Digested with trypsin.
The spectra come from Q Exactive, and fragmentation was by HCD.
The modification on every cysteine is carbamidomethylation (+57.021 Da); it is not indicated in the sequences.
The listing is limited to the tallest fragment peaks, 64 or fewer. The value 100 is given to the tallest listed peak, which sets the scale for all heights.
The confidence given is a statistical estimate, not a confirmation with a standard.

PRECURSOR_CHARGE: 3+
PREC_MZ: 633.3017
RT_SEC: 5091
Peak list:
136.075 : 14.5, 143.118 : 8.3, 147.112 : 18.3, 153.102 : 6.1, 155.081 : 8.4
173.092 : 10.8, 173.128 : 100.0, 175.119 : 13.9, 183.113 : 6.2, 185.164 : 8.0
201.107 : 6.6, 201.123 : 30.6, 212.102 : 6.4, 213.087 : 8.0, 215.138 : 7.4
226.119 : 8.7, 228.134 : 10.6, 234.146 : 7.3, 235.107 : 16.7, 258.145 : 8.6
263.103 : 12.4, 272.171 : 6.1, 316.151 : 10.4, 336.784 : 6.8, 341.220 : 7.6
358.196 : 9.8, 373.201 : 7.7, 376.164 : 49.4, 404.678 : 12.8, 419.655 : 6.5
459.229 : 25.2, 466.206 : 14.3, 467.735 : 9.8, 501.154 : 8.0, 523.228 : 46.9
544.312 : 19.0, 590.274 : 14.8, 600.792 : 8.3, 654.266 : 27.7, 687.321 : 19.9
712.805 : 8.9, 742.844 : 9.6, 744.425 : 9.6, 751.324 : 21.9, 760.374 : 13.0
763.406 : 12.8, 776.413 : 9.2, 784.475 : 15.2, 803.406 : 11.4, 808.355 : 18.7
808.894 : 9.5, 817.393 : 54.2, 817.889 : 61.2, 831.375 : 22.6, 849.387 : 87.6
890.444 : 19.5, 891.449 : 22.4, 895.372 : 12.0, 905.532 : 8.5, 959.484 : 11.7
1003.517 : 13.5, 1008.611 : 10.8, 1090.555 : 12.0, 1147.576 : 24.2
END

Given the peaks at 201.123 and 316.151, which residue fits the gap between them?
Between the peaks lies a gap of 115.028, matching aspartate (D), for which the residue mass is 115.027.

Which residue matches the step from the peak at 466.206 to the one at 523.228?
The residue matching the gap of 57.022 is glycine (G), residue mass 57.021.

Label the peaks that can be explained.
- y1 +R, 175.119
- y4 +SGM(+15.99), 466.206
- y5 +G, 523.228
- y6 +M, 654.266
- y7 +P, 751.324
- y7 2+, 376.164
- y8 +G, 808.355
- y8 2+, 404.678
- y9 +S, 895.372
- y16 2+, 849.387
- b2 +SI, 201.123
- b3 +D, 316.151
- b8, 890.444
- b9 +L, 1003.517
- b10 +S, 1090.555
- b11 +G, 1147.576
- b15 2+, 760.374
- y5-CH4SO, 459.229
- y6-CH4SO, 590.274
- y7-CH4SO, 687.321
- y9-CH4SO, 831.375
- y16-CH4SO 2+, 817.393
- b2-H2O, 183.113
- a2, 173.128
- internal GP, 155.081
- internal LSG, 258.145
- y16-CH4SO 2+ isotope, 817.889

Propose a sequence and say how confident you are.
SIDVDRGFLSGPMGSGM(+15.99)R
Certainty: firm, 99%

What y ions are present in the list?
y1, y4, y5, y6, y7, y8, y9 and y16.